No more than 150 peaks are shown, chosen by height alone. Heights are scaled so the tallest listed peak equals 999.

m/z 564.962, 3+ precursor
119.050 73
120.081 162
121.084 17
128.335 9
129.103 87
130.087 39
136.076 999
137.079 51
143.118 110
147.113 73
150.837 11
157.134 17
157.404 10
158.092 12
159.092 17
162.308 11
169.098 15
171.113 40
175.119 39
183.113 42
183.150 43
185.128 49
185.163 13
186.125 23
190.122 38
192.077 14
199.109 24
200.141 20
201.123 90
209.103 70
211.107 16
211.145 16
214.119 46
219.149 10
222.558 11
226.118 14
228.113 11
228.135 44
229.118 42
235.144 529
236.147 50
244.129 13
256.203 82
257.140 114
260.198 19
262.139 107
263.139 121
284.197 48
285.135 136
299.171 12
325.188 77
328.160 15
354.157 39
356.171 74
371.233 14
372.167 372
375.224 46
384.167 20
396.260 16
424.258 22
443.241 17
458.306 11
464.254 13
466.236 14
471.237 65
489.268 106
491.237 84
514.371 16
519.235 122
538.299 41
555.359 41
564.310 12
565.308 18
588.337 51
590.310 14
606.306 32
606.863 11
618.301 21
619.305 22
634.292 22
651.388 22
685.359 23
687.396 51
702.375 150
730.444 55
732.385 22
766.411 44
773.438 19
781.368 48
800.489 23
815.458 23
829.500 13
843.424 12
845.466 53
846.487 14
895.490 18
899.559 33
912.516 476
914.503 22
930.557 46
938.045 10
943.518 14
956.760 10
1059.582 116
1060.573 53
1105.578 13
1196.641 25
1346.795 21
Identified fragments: imm F = 120.081, imm F 13C = 121.084, y1-H2O = 129.103, y1-NH3 = 130.087, imm Y = 136.076, imm Y 13C = 137.079, y1 = 147.113, int PI-CO = 183.150, int NV-CO = 186.125, int IN-CO = 200.141, int LD-CO = 201.123, int AH = 209.103, int PI = 211.145, int NV = 214.119, int IN = 228.135, int LD = 229.118, a2 = 235.144, a2 13C = 236.147, y2-H2O = 244.129, int HF-CO = 257.140, y2 = 262.139, b2 = 263.139, int HF = 285.135, int PIN = 325.188, int NVN = 328.160, int AHF = 356.171, int YAH = 372.167, y3 = 375.224, int PINV = 424.258, int VYAH = 471.237, y4 = 489.268, int YAHF = 519.235, int PINVN = 538.299, y5 = 588.337, y10-NH3++ = 590.310, a5 = 606.306, b5 = 634.292, y6 = 702.375, b6 = 781.368, y7 = 815.458, y8-NH3 = 895.490, y8 = 912.516, y9 = 1059.582, y10 = 1196.641
Peptide candidates:
#1 YVYAHFPINVNLDK | 0.99
Elemental formula: C81H117N19O21
Matched intensity: 74%
Bonds covered: 11 of 13
Species: Verticillium dahliae

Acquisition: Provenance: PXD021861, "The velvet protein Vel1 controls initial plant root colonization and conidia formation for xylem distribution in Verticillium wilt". Sample origin: Verticillium dahliae JR2. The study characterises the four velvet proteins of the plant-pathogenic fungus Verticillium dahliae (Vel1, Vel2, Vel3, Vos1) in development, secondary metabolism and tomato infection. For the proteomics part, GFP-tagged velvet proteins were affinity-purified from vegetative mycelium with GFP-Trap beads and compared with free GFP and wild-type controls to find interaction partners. The peptides come from proteins digested with trypsin. Acquired on Q Exactive HF. The software merged each recognised isotope cluster into one peak at charge 1.